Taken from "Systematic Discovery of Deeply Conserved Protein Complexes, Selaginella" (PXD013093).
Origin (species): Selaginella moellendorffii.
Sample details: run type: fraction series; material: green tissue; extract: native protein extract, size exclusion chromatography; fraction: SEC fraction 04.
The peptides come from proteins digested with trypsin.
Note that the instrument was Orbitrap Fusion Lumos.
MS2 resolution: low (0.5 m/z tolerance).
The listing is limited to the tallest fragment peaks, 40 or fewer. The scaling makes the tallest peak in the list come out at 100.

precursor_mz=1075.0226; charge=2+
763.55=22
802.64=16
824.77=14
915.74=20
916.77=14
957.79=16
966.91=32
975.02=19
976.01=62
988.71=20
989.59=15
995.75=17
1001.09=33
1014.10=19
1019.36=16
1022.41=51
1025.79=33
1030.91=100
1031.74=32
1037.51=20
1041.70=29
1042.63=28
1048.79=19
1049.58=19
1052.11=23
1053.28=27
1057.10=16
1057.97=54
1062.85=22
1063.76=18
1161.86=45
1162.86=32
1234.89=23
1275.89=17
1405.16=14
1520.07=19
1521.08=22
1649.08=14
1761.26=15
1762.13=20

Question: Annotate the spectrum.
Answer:
988.71: y9
1234.89: y11
802.64: b7
915.74: b8
1062.85: b9
1161.86: b10
1275.89: b11
1520.07: b13
824.77: b14^2
1761.26: b15
966.91: b17^2
1030.91: b18^2
916.77: b8 13C
989.59: y9 13C
1063.76: b9 13C
1162.86: b10 13C
1521.08: b13 13C
1762.13: b15 13C

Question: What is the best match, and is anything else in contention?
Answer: IPYGFHSIFVNEDQLGNQA
Match probability: 0.99

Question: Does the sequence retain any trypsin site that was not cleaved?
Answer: No missed cleavages.

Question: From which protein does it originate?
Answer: carotenoid 9,10-dioxygenase (CCD1B-2, D8T1H7), residues 531 to 549.